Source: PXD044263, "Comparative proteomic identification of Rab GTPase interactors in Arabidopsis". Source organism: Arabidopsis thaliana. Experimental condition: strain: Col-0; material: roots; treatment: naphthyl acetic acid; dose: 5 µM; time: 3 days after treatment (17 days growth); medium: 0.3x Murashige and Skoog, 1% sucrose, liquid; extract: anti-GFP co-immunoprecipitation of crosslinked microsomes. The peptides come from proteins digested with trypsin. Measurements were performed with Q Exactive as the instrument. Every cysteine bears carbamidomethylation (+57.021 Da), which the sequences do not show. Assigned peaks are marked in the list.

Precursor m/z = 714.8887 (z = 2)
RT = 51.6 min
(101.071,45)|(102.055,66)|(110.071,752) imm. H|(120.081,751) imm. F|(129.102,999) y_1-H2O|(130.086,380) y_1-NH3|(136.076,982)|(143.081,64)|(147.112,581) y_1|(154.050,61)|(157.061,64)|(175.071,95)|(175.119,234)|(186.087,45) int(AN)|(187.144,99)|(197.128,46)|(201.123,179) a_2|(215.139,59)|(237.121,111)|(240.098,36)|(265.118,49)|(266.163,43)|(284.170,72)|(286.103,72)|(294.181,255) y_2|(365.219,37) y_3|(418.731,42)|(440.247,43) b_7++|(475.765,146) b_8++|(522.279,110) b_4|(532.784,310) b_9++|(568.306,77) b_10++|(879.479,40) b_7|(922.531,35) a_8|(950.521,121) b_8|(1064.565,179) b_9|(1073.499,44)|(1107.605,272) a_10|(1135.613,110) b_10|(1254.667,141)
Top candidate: DIHRPIFANAFK
Confidence: confident
Close rivals: none in contention
Share of listed intensity explained: 69%; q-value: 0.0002; Neutral mass: 1427.763 Da; Residues whose order the peaks leave open: D1-R4, P5-F7